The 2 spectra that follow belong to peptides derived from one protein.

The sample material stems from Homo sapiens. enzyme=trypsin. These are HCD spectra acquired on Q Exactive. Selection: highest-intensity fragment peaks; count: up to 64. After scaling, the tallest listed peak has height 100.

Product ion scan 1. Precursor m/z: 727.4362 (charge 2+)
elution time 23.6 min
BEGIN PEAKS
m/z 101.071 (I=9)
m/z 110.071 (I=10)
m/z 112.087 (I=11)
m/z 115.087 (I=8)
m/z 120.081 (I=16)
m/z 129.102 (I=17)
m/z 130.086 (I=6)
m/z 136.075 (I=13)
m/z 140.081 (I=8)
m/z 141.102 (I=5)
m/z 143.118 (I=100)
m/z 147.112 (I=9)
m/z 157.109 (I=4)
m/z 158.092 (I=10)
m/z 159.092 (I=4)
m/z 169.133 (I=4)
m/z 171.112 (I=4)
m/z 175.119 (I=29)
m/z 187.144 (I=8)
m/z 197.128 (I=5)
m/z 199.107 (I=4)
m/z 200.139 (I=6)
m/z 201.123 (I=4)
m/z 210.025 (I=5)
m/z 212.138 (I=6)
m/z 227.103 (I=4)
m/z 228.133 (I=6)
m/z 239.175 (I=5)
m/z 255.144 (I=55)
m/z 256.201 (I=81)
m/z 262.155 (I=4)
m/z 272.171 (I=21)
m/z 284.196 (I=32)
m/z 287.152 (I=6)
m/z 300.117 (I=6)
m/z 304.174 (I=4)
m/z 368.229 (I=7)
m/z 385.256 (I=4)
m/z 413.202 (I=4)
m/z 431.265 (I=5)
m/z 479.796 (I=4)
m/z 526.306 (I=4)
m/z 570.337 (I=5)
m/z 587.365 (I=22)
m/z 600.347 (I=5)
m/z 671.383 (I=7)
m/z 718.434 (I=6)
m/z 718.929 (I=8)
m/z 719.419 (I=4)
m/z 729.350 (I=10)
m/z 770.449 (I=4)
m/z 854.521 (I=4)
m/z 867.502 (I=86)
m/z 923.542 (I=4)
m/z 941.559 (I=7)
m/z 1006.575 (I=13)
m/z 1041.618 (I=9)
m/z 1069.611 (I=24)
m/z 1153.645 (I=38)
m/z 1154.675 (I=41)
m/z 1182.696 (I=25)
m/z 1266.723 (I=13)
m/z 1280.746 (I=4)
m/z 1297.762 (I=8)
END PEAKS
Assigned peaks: 175.119 (y1 +R) | 272.171 (y2 +P) | 385.256 (y3 +L) | 600.347 (y5 +SQ) | 671.383 (y6 +A) | 770.449 (y7 +V) | 867.502 (y8 +P) | 171.112 (b1 +[Carbamidomethyl]-I) | 284.196 (b2 +L) | 431.265 (b3 +F) | 587.365 (b4 +R) | 854.521 (b7 +PVA) | 941.559 (b8 +S) | 1069.611 (b9 +Q) | 1182.696 (b10 +L) | 157.109 (y1-H2O) | 158.092 (y1-NH3) | 255.144 (y2-NH3) | 368.229 (y3-NH3) | 1006.575 (y9-NH3) | 1153.645 (y10-NH3) | 1266.723 (y11-NH3) | 570.337 (b4-NH3) | 923.542 (b8-H2O) | 526.306 (b9-H2O++) | 143.118 (a1) | 256.201 (a2) | 1041.618 (a9) | 718.434 (prec-H2O++) | 169.133 (int(PV-CO)) | 197.128 (int(PV)) | 304.174 (int(FR)) | 101.071 (immonium Q) | 112.087 (immonium R-NH3) | 120.081 (immonium F)
First choice: [Carbamidomethyl]-ILFRPVASQLPR, 90%

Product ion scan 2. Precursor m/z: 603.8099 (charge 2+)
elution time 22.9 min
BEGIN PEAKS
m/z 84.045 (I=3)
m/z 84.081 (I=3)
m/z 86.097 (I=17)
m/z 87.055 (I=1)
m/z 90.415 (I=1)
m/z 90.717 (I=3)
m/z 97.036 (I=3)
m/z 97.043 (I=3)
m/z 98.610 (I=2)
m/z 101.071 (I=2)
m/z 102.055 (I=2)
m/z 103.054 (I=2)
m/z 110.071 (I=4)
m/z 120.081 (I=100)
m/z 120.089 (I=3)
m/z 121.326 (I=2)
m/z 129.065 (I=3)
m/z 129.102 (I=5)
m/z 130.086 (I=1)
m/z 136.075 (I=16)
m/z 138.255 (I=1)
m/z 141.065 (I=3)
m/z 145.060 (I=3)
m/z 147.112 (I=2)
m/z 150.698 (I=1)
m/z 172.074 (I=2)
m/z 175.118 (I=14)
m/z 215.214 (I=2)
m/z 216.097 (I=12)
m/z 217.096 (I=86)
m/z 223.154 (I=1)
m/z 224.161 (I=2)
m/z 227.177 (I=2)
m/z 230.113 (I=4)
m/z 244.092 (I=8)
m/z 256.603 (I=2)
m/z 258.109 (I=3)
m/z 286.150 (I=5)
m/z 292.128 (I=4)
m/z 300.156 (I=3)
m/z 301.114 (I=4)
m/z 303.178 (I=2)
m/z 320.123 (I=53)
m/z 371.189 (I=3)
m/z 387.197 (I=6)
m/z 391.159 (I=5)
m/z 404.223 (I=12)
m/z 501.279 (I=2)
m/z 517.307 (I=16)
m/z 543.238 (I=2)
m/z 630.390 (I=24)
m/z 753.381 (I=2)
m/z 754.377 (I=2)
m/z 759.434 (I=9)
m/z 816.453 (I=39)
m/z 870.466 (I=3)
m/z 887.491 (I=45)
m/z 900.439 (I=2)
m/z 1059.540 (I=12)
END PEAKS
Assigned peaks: 175.118 (y1 +R) | 303.178 (y2 +Q) | 404.223 (y3 +T) | 517.307 (y4 +I) | 630.390 (y5 +L) | 759.434 (y6 +E) | 816.453 (y7 +G) | 887.491 (y8 +A) | 1059.540 (y9 +D[Carbamidomethyl]) | 320.123 (b2 +FD[Carbamidomethyl]) | 391.159 (b3 +A) | 286.150 (y2-NH3) | 387.197 (y3-NH3) | 870.466 (y8-NH3) | 292.128 (a2) | 129.065 (int(AG)) | 216.097 (int(D[Carbamidomethyl]A-CO)) | 230.113 (int(TQ)) | 244.092 (int(D[Carbamidomethyl]A)) | 258.109 (int(AGE)) | 300.156 (int(GEL)) | 301.114 (int(D[Carbamidomethyl]AG)) | 371.189 (int(AGEL)) | 84.045 (immonium E-H2O) | 86.097 (immonium L/I) | 101.071 (immonium Q) | 102.055 (immonium E) | 120.081 (immonium F)
First choice: FD[Carbamidomethyl]AGELITQR, 85%

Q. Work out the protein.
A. Prohibitin 1 (PHB1, P35232).

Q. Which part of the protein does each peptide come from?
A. ILFRPVASQLPR (94-105), FDAGELITQR (134-143).

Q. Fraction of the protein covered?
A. They cover 8% of the protein, 22 of its 272 residues.